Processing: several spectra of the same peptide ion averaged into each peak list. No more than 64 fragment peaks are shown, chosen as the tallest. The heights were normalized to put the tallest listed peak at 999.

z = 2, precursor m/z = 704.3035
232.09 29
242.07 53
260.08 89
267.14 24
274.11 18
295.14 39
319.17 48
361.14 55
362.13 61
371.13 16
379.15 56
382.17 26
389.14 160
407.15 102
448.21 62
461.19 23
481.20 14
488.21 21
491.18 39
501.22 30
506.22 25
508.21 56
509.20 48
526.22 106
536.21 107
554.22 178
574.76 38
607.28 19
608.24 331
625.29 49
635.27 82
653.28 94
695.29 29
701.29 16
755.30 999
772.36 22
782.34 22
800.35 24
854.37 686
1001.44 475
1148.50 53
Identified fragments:
755.30  y6
854.37  y7
1001.44  y8
608.24  y5
554.22  b5
389.14  b4-H2O
536.21  b5-H2O
526.22  a5
407.15  b4
653.28  b6
260.08  b3
635.27  b6-H2O
448.21  y4
379.15  a4
242.07  b3-H2O
1148.50  y9
625.29  a6
319.17  y3
295.14  int. FF
574.76  y9++
501.22  y8++
232.09  a3
695.29  precursor-H2O++
382.17  int. SFF
800.35  b7
267.14  int. FF-CO
782.34  b7-H2O
772.36  a7
Match: DGSFFVFC(cam)EGSR
Match probability: 0.99
Runners-up: none found
PTMs: carbamidomethylation on C8; Matched intensity: 91%; Residues the ladder does not order: D1-S3, G10-R12

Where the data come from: The sample was sourced from Zea mays. Spectra were acquired by CID fragmentation.